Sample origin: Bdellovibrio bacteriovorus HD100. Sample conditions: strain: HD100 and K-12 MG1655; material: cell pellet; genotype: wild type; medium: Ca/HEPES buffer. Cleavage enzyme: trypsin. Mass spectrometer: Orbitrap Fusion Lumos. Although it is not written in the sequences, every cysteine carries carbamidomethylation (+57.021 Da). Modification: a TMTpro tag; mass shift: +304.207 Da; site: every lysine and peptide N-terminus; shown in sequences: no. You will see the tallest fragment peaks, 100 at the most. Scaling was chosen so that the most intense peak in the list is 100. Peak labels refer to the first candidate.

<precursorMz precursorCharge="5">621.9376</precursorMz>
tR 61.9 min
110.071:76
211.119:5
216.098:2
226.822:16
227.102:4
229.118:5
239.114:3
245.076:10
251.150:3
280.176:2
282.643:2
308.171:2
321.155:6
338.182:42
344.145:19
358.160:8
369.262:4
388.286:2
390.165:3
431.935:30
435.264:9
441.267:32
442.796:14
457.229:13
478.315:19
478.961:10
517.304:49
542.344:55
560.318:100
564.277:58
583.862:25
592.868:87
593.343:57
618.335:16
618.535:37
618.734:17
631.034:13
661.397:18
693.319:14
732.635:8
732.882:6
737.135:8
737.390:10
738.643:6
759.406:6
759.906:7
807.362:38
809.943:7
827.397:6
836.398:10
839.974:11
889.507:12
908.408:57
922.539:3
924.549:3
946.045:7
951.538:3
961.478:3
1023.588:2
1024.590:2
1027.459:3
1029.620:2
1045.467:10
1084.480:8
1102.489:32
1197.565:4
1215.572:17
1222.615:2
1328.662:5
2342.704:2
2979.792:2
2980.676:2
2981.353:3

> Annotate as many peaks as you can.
{"110.071": "H immonium", "211.119": "internal-TH-CO", "216.098": "internal-TN", "227.102": "internal-EP", "229.118": "internal-ID", "239.114": "internal-TH", "245.076": "internal-DE", "251.150": "internal-HI", "282.643": "y(4) 2+", "308.171": "internal-IGH", "321.155": "y(2)-NH3", "338.182": "y(2)", "344.145": "internal-DEV", "358.160": "internal-IDE", "369.262": "b(1) 2+", "390.165": "internal-PEY", "441.267": "b(6) 3+", "442.796": "b(2) 2+", "457.229": "internal-IDEV", "478.315": "b(3) 2+", "478.961": "b(7) 3+", "517.304": "b(8) 3+", "542.344": "b(4) 2+", "560.318": "b(9) 3+", "564.277": "y(4)", "583.862": "b(5)-H2O 2+", "592.868": "b(5) 2+", "593.343": "b(10) 3+", "618.335": "precursor-H2O 5+", "618.535": "precursor-NH3 5+", "618.734": "precursor-NH3 5+ iso1", "631.034": "b(11) 3+", "661.397": "b(6) 2+", "693.319": "y(5)", "807.362": "y(6)", "827.397": "y(14)-H2O 2+", "836.398": "y(14) 2+", "839.974": "b(9) 2+", "889.507": "b(10) 2+", "908.408": "y(7)", "946.045": "b(11) 2+", "961.478": "y(16) 2+", "1027.459": "y(8)-H2O", "1045.467": "y(8)", "1084.480": "y(9)-H2O", "1102.489": "y(9)", "1197.565": "y(10)-H2O", "1215.572": "y(10)", "1328.662": "y(11)"}

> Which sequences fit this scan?
KFAQTHIDEVIIGHTNEPEYR, 0.99

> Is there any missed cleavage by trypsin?
Total missed: 1 (after K1).